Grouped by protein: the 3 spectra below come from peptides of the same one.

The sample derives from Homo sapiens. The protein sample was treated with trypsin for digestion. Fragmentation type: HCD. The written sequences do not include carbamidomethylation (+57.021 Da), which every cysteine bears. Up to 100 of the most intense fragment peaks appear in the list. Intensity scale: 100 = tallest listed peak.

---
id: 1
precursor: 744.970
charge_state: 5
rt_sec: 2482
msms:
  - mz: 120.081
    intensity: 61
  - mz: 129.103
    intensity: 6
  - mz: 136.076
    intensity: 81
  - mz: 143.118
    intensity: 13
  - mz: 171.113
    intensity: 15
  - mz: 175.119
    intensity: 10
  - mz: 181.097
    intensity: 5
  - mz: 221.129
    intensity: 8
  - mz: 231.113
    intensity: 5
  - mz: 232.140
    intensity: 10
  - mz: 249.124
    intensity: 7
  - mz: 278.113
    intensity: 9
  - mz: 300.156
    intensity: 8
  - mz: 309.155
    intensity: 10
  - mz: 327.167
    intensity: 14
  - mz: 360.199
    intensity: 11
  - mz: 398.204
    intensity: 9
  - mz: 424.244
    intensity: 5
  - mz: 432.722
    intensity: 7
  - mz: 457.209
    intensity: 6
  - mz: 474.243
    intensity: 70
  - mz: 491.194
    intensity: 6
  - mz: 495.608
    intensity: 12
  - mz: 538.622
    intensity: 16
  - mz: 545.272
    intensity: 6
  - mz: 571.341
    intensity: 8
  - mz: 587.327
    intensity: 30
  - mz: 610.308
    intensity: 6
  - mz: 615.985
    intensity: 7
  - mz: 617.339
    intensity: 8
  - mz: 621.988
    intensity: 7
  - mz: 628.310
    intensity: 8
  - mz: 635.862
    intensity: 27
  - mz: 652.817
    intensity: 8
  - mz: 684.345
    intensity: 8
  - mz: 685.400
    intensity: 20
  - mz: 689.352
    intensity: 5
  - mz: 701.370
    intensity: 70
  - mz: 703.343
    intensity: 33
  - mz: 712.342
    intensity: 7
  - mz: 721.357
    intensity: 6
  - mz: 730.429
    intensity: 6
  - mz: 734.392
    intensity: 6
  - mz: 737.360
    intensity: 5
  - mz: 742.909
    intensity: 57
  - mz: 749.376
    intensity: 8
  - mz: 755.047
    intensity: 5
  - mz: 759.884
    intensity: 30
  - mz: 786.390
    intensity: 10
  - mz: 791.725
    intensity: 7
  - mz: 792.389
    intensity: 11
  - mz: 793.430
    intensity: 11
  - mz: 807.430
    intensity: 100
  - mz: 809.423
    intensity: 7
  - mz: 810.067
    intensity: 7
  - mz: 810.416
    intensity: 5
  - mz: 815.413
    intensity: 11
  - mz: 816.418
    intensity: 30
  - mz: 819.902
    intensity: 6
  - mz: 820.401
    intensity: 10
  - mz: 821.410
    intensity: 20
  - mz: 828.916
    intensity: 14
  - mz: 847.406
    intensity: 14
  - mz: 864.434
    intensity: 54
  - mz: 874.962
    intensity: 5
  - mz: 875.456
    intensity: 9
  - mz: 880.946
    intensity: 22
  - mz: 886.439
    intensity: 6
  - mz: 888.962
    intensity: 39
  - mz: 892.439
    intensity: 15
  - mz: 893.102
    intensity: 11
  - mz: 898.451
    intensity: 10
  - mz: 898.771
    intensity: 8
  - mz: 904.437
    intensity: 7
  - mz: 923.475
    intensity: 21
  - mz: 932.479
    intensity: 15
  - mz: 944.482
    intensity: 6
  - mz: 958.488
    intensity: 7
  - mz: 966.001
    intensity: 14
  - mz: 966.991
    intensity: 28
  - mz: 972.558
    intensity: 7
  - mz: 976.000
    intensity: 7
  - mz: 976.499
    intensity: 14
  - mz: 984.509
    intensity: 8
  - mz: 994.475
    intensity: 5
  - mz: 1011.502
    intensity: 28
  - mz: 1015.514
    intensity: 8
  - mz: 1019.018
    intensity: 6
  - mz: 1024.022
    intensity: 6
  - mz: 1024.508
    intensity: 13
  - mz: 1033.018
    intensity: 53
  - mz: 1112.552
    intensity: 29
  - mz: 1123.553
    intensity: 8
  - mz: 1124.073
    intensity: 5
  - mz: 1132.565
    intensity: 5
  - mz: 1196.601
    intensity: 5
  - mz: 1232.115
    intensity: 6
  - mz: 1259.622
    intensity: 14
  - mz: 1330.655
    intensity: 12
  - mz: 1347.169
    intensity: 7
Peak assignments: y1 +R 175.119; y2 +G 232.140; y3 +Q 360.199; y4 +N 474.243; y5 +I 587.327; y6 +N 701.370; y7 +Y 864.434; y7++ 432.722; y8 +F 1011.502; y9 +T 1112.552; y10 +F 1259.622; y11 +A 1330.655; y14++ +PTQ 828.916; b9++ 571.341; b10++ +E 635.862; b10+++ 424.244; b11++ +V 685.400; b12++ +D 742.909; b12+++ 495.608; b13++ +E 807.430; b13+++ 538.622; b14++ +Y 888.962; b15++ +S 932.479; b15+++ 621.988; b16++ +S 976.000; b17++ +N 1033.018; b18+++ +P 721.357; b19+++ +T 755.047; b21+++ +QA 821.410; y6-NH3 684.345; y7-NH3 847.406; y8-NH3 994.475; y14-H2O++ 819.902; y14-NH3++ 820.401; b5-H2O 628.310; b12-NH3++ 734.392; b15-H2O++ 923.475; b16-H2O++ 966.991; b17-NH3++ 1024.508; b19-NH3++ 1123.553; b23-NH3++ 1347.169; int. FT-CO 221.129; int. FT-H2O 231.113; int. FT 249.124; int. YN 278.113; int. PTQ-H2O 309.155; int. PTQ 327.167; int. PTQA 398.204; int. PTQAF 545.272; imm(F) 120.081; imm(Y) 136.076; b16++ 13C 976.499
Top hit: RHQHSRLIIEVDEYSSNPTQAFTFYNINQGR
Confidence: very strong

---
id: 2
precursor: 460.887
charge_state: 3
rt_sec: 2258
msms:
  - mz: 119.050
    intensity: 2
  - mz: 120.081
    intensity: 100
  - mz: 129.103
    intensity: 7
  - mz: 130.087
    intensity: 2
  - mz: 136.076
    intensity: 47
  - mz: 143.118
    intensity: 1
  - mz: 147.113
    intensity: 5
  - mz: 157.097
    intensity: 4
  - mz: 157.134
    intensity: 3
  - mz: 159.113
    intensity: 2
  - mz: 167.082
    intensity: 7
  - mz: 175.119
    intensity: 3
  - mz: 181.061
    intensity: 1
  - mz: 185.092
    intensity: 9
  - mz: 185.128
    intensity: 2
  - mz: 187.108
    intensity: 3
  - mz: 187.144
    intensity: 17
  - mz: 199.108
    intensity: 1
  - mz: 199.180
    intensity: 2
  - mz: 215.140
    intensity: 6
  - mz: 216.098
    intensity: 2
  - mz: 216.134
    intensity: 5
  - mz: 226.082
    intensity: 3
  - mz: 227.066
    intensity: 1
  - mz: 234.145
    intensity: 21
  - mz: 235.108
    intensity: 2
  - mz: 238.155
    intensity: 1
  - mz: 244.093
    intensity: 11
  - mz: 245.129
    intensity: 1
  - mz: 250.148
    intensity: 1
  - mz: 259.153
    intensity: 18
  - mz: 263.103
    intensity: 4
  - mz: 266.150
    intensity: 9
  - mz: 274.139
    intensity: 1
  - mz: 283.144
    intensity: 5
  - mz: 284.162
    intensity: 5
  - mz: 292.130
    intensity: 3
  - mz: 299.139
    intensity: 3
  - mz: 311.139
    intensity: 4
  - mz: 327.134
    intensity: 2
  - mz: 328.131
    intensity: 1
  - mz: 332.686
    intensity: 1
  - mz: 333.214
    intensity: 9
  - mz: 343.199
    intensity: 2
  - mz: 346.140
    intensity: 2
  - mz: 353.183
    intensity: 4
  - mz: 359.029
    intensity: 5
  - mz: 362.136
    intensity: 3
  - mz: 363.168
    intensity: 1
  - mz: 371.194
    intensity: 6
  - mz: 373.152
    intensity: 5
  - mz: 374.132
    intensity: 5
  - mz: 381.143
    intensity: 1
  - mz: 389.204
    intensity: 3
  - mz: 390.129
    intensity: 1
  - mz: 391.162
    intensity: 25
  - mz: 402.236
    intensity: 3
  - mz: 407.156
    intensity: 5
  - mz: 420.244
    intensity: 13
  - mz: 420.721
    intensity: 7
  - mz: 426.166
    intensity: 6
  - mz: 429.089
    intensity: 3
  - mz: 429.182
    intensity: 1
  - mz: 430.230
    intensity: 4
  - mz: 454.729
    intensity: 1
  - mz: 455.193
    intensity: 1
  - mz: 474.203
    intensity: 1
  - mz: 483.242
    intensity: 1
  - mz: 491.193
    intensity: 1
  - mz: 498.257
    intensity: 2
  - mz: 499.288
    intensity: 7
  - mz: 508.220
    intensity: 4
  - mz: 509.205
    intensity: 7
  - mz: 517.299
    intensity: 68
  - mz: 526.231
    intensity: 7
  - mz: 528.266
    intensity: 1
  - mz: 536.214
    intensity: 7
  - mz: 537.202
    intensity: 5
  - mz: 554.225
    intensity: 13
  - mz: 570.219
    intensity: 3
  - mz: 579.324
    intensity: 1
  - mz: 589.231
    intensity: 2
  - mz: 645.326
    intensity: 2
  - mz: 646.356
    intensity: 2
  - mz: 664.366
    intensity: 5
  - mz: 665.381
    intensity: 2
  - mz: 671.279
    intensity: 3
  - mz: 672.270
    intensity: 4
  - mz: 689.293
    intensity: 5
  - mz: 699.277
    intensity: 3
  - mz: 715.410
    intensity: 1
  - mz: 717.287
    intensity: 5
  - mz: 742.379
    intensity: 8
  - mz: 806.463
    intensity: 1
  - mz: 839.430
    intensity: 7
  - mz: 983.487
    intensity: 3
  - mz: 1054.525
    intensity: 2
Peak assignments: y1 +K 147.113; y2 +S 234.145; y3 +V 333.214; y4 +S 420.244; y5 +P 517.299; y5++ 259.153; y6 +F 664.366; y6++ 332.686; b2 +QD 244.093; b3 +F 391.162; b4 +Y 554.225; b5 +Y 717.287; y1-H2O 129.103; y1-NH3 130.087; y2-H2O 216.134; y4-H2O 402.236; y5-H2O 499.288; y5-H2O++ 250.148; y6-H2O 646.356; b2-H2O 226.082; b2-NH3 227.066; b3-H2O 373.152; b3-NH3 374.132; b4-H2O 536.214; b4-NH3 537.202; b5-H2O 699.277; a2 216.098; a3 363.168; a4 526.231; a5 689.293; int. PS-CO 157.097; int. SV-CO 159.113; int. PS-H2O 167.082; int. PS 185.092; int. SV 187.108; int. DF-CO 235.108; int. FP 245.129; int. DF 263.103; int. PSV-H2O 266.150; int. SVS 274.139; int. FY-CO 283.144; int. PSV 284.162; int. YY-CO 299.139; int. FY 311.139; int. YY 327.134; int. PSVS 371.194; int. DFY 426.166; int. FYY 474.203; int. DFYY 589.231; imm(F) 120.081; imm(Y) 136.076
Top hit: QDFYYFPSVSK
Confidence: very strong

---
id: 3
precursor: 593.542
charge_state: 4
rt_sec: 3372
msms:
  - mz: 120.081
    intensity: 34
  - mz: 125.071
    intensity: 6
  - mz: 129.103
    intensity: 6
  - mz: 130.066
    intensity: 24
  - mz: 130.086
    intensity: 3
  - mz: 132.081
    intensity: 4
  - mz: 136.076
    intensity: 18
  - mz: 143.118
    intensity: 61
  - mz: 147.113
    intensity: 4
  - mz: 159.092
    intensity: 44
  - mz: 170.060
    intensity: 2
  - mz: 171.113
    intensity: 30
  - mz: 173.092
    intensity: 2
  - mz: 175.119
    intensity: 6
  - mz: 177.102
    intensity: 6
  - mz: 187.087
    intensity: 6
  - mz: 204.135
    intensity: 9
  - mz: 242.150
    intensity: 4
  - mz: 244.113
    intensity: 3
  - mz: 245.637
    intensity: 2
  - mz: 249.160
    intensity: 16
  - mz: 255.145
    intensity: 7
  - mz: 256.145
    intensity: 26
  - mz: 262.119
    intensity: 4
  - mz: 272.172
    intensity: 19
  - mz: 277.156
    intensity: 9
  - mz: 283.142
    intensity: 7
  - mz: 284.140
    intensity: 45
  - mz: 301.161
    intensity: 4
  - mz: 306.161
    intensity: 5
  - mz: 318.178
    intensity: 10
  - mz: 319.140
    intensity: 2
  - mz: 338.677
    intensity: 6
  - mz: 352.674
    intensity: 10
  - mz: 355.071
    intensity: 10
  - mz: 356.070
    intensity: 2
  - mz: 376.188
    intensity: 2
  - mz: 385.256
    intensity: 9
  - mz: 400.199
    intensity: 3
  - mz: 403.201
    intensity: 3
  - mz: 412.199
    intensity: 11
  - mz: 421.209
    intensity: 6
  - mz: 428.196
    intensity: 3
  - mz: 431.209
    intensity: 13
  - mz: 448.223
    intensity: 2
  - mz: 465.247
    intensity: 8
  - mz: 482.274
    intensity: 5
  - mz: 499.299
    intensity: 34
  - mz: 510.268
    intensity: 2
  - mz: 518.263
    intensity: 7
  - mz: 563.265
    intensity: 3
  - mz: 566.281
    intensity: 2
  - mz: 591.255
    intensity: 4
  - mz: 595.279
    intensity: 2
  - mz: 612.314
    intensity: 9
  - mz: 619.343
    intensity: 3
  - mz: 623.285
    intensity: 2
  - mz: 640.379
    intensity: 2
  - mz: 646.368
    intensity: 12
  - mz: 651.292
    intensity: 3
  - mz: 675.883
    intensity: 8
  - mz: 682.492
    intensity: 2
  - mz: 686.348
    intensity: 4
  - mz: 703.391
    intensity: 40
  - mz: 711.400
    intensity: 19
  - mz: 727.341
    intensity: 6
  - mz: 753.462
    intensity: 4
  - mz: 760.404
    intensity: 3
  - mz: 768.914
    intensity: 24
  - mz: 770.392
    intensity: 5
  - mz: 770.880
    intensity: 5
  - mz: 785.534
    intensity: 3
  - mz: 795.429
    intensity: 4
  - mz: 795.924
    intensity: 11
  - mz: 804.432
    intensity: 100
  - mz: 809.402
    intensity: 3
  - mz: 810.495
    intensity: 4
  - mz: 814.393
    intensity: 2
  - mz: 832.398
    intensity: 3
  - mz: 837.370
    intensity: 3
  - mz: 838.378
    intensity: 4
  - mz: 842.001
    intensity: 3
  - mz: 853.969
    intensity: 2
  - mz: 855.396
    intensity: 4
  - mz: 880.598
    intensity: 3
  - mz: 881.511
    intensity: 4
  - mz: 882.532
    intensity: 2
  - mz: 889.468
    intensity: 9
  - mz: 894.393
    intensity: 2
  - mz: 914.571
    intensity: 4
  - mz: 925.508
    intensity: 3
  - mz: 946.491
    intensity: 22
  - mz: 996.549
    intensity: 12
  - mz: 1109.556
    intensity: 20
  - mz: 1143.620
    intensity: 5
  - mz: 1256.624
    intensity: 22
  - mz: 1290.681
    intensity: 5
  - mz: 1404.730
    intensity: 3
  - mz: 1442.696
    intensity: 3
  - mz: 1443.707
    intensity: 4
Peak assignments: y1 +R 175.119; y2 +P 272.172; y3 +L 385.256; y4 +N 499.299; y5 +F 646.368; y6 +G 703.391; y7 +W 889.468; y8 +G 946.491; y9 +Y 1109.556; y10 +F 1256.624; y11 +W 1442.696; b2 +IY 277.156; b4 +GS 421.209; b5 +P 518.263; b7 +WQ 832.398; y2-NH3 255.145; y4-NH3 482.274; b4-H2O 403.201; b7-H2O 814.393; a2 249.160; int. GFN 319.140; int. PWQ 412.199; int. GSPW 428.196; int. PWF 431.209; int. PWFYG 651.292; int. PWFYGW 837.370; imm(F) 120.081; imm(Y) 136.076; imm(W) 159.092; y11 13C 1443.707
Top hit: IYGSPWQPWFYGWGFNLPR
Confidence: very strong

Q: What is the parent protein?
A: Metallophosphoesterase domain-containing protein 1 (MPPED1, O15442).

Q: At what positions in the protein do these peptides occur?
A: RHQHSRLIIEVDEYSSNPTQAFTFYNINQGR (37-67), QDFYYFPSVSK (165-175), IYGSPWQPWFYGWGFNLPR (206-224).

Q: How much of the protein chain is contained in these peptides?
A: 61 out of 326 residues (19%).